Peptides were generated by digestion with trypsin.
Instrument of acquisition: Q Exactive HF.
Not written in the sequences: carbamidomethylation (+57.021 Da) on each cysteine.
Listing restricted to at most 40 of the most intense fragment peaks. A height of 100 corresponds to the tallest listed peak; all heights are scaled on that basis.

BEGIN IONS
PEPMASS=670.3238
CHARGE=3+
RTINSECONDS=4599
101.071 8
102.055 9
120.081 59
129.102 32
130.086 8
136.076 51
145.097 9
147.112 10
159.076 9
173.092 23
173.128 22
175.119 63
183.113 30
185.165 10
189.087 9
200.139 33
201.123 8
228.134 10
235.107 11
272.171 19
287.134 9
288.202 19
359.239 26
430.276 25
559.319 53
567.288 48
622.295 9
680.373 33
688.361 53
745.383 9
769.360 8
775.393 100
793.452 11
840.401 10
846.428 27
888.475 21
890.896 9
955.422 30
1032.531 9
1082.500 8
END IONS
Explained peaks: 101.071 a2; 102.055 imm E; 136.076 imm Y; 159.076 internal-TG; 173.128 internal-SL-28; 175.119 y1; 183.113 internal-SL-18; 201.123 internal-SL; 228.134 internal-GAV; 287.134 internal-ANT; 288.202 y2; 359.239 y3; 430.276 y4; 559.319 y5; 688.361 y6; 775.393 y7; 888.475 y8; 1032.531 y10
Proposed peptide: AGYGANTGAVDGSLSEEAALR
Reliability: good, 90%
Formula: C83H133N25O33
Precursor mass error: -0.1 ppm
Bonds covered: 9 of 20
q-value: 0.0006
Specificity: one end was not made by the enzyme
Order not shown by the fragments: A1-D11, G12-S13